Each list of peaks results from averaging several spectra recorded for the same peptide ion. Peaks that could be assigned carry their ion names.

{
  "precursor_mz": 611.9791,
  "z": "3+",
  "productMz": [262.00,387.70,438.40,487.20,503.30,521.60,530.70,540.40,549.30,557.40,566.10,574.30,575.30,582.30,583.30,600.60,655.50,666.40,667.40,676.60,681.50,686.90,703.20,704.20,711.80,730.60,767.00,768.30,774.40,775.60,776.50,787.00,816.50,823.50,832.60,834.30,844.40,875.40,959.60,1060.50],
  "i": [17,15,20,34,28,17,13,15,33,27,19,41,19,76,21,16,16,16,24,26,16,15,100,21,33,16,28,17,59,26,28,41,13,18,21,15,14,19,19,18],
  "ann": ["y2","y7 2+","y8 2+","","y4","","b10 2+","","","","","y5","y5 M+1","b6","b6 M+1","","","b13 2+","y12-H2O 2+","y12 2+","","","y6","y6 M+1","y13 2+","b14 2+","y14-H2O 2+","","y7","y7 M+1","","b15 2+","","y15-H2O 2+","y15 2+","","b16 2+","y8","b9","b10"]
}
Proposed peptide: GLLQAVDDFTAEAQLDK, 99%
Modifications: none
Formula: C80H128N20O29
Share of listed intensity explained: 73%
Species: Escherichia coli
Stretches of unproven order: G1-L2, L3-Q4, D7-F9

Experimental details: Taxon: Escherichia coli. Acquired with CID fragmentation. MS2 resolution: low (0.5 m/z tolerance).